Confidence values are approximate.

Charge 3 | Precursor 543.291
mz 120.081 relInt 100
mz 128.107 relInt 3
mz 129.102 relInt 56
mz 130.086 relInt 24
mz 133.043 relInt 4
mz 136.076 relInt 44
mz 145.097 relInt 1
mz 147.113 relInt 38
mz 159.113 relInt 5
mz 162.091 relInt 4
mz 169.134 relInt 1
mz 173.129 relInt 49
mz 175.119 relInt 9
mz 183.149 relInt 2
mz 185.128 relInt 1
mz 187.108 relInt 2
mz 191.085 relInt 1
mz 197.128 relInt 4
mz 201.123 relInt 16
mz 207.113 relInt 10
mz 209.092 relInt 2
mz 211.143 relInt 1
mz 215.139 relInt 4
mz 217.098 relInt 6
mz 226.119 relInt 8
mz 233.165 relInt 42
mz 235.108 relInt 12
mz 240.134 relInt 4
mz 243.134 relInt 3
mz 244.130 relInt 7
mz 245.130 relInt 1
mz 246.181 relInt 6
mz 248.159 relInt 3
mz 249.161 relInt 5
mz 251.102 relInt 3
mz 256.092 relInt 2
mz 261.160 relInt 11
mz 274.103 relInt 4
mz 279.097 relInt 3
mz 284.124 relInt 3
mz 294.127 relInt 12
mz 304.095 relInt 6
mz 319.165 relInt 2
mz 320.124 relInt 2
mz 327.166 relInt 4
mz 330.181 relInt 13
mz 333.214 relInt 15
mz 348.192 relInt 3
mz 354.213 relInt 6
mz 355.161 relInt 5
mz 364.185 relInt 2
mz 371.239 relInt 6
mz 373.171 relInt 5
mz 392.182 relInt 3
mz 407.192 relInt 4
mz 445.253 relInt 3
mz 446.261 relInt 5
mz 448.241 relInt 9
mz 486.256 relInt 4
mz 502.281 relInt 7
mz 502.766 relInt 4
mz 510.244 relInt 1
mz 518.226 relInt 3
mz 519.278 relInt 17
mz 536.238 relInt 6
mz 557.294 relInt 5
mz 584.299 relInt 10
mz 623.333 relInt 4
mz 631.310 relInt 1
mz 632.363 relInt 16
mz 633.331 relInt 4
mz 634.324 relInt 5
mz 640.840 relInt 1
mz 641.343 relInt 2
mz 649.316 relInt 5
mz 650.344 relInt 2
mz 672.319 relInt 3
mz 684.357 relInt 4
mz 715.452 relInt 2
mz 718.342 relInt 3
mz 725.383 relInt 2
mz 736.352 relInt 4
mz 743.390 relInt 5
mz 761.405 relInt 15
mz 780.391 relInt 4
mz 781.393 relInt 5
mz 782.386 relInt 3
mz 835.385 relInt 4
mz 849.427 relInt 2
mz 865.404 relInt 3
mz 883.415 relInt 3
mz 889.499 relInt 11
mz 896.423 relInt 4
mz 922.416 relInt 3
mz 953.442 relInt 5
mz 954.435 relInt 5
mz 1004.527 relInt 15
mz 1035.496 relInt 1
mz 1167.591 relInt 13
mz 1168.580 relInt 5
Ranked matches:
- IFSLYDKEIADSVK (0.99)
Modified residues: none
Molecular formula: C75H118N16O24
Theoretical neutral mass: 1626.8505 Da
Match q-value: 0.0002
From protein: Phosphoribosylaminoimidazole carboxylase (purE, Q73PV9)
Position in protein: 127-140
Observed mass: 1626.851 Da
Order taken from the database: I1-F2
Assigned peaks:
ion	m/z
Imm-F	120.081
y1-H2O	129.102
y1-NH3	130.086
Imm-Y	136.076
y1	147.113
internal SV-CO	159.113
internal SL-CO	173.129
internal IA	185.128
internal SV	187.108
internal SL	201.123
internal FS-CO	207.113
internal EI-CO	215.139
internal FS-H2O	217.098
a2	233.165
internal FS	235.108
internal EI	243.134
internal DK	244.130
y2	246.181
internal YD-CO	251.102
internal ADS-H2O	256.092
b2	261.160
internal ADS	274.103
internal YD	279.097
b3-H2O	330.181
y3	333.214
b3	348.192
internal DKE-H2O	355.161
internal SLY	364.185
internal DKE	373.171
internal LYD	392.182
internal YDK	407.192
y8²⁺	445.253
y4	448.241
internal DKEI	486.256
y9²⁺	502.766
y5	519.278
internal YDKE	536.238
y10²⁺	584.299
y6	632.363
y11²⁺	640.840
y11²⁺ M+1	641.343
y12²⁺	684.357
y7-H2O	743.390
y7	761.405
y8	889.499
y9	1004.527
y10	1167.591
Probably co-isolated: MGDFMMPVR, 2+, precursor 542.24. Ions: y1 175.119, b3 304.095, y3 371.239, y4 502.281, y6 780.391

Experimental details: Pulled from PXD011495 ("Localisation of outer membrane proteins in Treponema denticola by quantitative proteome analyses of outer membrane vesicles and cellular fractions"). Origin (species): Treponema denticola ATCC 35405. Experimental condition: strain: ATCC 35405. Protein cleavage by trypsin. The spectra were recorded on Q Exactive.